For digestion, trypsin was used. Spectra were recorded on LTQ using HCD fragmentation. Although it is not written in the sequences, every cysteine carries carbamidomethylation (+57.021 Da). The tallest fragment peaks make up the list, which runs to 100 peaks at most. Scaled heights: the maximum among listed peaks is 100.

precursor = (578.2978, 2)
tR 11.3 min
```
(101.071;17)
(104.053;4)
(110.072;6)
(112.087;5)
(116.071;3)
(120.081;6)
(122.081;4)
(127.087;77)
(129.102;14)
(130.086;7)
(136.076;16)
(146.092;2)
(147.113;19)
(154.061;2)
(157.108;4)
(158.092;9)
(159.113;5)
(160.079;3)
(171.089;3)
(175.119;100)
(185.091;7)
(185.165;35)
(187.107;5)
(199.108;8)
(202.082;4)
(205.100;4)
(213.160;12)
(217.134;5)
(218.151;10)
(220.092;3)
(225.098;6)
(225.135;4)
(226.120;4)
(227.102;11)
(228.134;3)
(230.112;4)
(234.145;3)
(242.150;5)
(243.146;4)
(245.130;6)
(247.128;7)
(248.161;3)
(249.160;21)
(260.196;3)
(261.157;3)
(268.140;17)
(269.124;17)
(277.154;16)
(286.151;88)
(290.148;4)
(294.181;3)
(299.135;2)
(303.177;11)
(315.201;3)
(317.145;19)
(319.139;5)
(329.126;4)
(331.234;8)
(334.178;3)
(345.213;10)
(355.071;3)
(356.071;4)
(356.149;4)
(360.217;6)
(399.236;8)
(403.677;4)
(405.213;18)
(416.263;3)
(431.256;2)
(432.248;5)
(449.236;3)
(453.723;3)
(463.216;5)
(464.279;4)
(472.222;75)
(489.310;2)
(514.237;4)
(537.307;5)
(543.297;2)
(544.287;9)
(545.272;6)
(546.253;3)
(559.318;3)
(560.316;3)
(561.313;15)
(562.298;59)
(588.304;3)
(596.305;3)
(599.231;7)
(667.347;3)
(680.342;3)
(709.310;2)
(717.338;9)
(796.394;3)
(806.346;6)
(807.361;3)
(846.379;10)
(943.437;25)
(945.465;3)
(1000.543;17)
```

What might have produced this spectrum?
VLPEENEPTK - 0.99

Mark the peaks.
129.102 is y1-H2O; 130.086 is y1-NH3; 147.113 is y1; 185.165 is a2; 213.160 is b2; 248.161 is y2; 345.213 is y3; 463.216 is y8-H2O++; 472.222 is y8++; 588.304 is y5; 599.231 is int. PEENE; 717.338 is y6; 846.379 is y7; 943.437 is y8

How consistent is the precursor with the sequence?
The calculated value is m/z 578.2982, and the resulting error is -0.8 ppm.

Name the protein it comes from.
DNA damage-binding protein 1a (DDB1A, Q9M0V3), residues 791 to 800 (other genes whose proteins hold it: 4).

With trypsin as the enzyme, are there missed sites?
Count: 0.

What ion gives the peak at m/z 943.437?
m/z 943.437 is due to y8, that is, the last 8 residues (PEENEPTK), charge 1+.